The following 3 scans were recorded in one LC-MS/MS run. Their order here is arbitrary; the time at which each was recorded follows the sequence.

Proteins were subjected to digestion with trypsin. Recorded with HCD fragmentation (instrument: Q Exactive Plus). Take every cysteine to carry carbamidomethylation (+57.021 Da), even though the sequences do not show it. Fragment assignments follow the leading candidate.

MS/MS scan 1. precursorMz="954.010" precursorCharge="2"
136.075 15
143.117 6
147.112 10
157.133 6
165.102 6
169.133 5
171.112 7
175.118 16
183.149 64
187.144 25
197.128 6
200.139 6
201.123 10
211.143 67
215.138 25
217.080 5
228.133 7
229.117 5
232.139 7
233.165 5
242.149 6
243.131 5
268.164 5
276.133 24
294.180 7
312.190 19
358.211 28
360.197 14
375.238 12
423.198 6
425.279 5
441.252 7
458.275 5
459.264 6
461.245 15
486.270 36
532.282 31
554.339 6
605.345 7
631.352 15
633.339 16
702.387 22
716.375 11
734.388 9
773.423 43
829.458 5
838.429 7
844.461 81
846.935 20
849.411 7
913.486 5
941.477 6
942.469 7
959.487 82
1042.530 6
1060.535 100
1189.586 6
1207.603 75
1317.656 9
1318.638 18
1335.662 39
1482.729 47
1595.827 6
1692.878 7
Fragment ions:
y1: 175.12
y2: 232.14
y4: 360.20
y5: 461.25
y6: 532.28
y7: 631.35
y8: 702.39
y9: 773.42
y10: 844.46
y11: 959.49
y12: 1060.54
y13: 1207.60
y14: 1335.66
y15: 1482.73
y17: 1692.88
y17^2: 846.94
b2: 215.14
b3: 312.19
b4: 425.28
y11-H2O: 941.48
y11-NH3: 942.47
y12-H2O: 1042.53
y13-H2O: 1189.59
y14-H2O: 1317.66
y14-NH3: 1318.64
y17-NH3^2: 838.43
b2-H2O: 197.13
b3-H2O: 294.18
b7-H2O: 829.46
a2: 187.14
internal-AV-CO: 143.12
internal-AV: 171.11
internal-LP-CO: 183.15
internal-LP: 211.14
internal-TN[Deamidated]: 217.08
internal-AAV: 242.15
internal-FQ: 276.13
internal-PIF: 358.21
internal-FQF: 423.20
internal-PIFQ: 486.27
internal-PIFQF: 633.34
internal-PIFQFT: 734.39
Candidates: {"TLPIFQFTN[Deamidated]AAAVATGAGR": 0.99}
Eluted at 116.2 min

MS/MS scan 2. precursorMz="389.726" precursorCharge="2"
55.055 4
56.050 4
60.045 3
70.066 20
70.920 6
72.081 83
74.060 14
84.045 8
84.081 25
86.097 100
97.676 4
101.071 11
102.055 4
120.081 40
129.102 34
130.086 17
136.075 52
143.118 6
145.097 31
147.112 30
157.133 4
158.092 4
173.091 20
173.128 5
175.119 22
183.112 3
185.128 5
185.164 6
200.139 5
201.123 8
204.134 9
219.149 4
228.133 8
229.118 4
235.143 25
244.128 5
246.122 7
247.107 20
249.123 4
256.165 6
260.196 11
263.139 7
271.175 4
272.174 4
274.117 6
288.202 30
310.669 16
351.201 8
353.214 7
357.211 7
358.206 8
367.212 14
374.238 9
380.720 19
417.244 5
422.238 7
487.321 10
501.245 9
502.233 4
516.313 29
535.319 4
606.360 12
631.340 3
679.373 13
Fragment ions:
y1: 147.11
y2: 204.13
y3: 351.20
y4: 422.24
y5: 535.32
y6: 606.36
b2: 173.09
b3: 244.13
b4: 357.21
y1-H2O: 129.10
y1-NH3: 130.09
a1: 74.06
a2: 145.10
prec-H2O^2: 380.72
internal-AAL: 256.17
K-NH3 immonium: 84.08
L/I immonium: 86.10
F immonium: 120.08
Candidates: {"TAALAFGK": 0.99}
Eluted at 44.1 min

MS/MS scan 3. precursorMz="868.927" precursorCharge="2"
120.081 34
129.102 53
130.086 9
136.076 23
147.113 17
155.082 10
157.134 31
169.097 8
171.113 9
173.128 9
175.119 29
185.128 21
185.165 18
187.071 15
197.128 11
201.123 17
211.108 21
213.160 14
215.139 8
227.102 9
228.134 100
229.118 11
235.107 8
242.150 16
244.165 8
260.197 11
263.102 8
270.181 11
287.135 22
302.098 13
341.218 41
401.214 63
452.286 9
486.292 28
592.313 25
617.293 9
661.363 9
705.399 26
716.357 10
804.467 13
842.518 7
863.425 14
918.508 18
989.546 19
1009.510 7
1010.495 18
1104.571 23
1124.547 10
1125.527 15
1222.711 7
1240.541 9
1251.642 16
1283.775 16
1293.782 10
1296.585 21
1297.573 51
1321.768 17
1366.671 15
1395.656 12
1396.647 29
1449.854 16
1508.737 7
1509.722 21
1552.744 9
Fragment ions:
y1: 175.12
y3: 401.21
y5: 617.29
y6: 716.36
y7: 863.43
y8: 1010.50
y9: 1125.53
y10: 1240.54
y11: 1297.57
y12: 1396.65
y13: 1509.72
b2: 228.13
b3: 341.22
y2-NH3: 287.14
b2-NH3: 211.11
internal-VT-CO: 173.13
internal-IV-CO: 185.17
internal-VT: 201.12
internal-IV: 213.16
internal-PE: 227.10
internal-DF-CO: 235.11
internal-QI: 242.15
internal-DF: 263.10
internal-IVG: 270.18
F immonium: 120.08
Candidates: {"VQIVGDDFFVTN[Deamidated]PER": 0.98}
Eluted at 105.2 min